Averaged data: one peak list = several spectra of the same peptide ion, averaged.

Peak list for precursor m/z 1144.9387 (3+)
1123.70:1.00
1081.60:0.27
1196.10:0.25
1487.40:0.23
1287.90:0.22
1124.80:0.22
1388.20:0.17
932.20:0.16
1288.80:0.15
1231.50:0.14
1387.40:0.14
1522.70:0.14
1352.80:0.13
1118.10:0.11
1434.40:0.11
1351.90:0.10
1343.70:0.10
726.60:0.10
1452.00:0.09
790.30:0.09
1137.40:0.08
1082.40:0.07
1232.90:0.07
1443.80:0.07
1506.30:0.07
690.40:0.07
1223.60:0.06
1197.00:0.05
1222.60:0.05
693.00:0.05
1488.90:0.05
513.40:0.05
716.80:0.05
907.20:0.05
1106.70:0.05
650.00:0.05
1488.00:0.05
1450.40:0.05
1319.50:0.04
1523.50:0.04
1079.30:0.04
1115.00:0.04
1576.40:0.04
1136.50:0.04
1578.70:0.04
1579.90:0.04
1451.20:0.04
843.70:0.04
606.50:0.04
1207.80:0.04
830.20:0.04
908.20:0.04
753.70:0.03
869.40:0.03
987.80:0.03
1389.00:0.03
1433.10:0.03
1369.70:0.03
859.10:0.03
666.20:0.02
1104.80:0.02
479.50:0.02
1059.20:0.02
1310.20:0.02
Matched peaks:
| m/z | ion |
|---|---|
| 790.30 | y(7) |
| 606.50 | y(11)²⁺ |
| 690.40 | y(13)²⁺ |
| 932.20 | y(18)²⁺ |
| 1081.60 | y(22)²⁺ |
| 1231.50 | y(25)²⁺ |
| 1388.20 | y(28)²⁺ |
| 1452.00 | y(29)²⁺ |
| 1487.40 | y(30)²⁺ |
| 1123.70 | y(10)-NH3 |
| 1196.10 | y(24)²⁺ or b(25)²⁺ |
| 1343.70 | y(27)-NH3²⁺ or y(27)-H2O²⁺ |
| 1522.70 | y(31)²⁺ or b(31)²⁺ |
| 1124.80 | y(10)-NH3 isotope |
Top candidate: KM[Oxidation]LAAQAQLATQGGGQPSVEAPAAPRPTATQLTR (confidence 90%)
Mods: oxidation on M2
Calculated monoisotopic mass: 3431.7943 Da
Explained intensity: 51%
Cleavages seen: 9 of 33

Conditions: This one is from Rattus norvegicus. Fragmentation = CID. Fragments were measured at unit resolution, so match them within 0.5 m/z.